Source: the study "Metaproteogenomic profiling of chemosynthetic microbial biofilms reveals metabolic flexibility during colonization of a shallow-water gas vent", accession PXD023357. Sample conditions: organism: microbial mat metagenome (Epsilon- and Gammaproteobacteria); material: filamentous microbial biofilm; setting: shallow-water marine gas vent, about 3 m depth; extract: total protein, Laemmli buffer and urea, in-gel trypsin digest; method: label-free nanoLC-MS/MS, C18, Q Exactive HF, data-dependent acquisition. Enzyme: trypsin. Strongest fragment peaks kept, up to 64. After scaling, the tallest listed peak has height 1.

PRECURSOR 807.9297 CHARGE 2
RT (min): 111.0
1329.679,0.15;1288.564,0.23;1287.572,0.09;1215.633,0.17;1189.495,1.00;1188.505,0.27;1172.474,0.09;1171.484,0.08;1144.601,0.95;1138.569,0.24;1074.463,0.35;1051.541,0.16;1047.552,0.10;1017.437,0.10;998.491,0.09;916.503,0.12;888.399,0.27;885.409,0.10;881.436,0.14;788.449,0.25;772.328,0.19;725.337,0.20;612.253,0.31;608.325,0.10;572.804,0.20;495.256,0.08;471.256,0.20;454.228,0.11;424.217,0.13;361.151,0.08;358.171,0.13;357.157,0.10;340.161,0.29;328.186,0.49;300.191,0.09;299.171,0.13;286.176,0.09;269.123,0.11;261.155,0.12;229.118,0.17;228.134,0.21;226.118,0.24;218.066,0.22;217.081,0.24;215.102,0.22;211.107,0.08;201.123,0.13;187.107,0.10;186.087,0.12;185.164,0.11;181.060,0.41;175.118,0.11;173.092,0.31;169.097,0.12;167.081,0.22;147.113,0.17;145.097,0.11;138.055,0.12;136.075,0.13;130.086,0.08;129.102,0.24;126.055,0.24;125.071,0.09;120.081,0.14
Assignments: 129.102 is y1-H2O, 130.086 is y1-NH3, 145.097 is a2, 147.113 is y1, 173.092 is b2, 286.176 is b3, 299.171 is AIN internal, 357.157 is PMQ internal, 358.171 is QGTA internal, 454.228 is b5-NH3, 471.256 is b5, 572.804 is y11++, 608.325 is y12++, 788.449 is y8, 916.503 is y9, 1047.552 is y10, 1144.601 is y11, 1215.633 is y12, 1329.679 is y13
Peptide candidates:
1. TAINAPMQGTAADIIK (0.99)
PTMs: none
Formula: C69H119N19O23S
Precursor mass error: +0.1 ppm
Intensity explained: 30%
Stretches of unproven order: T1-A2, G9-I15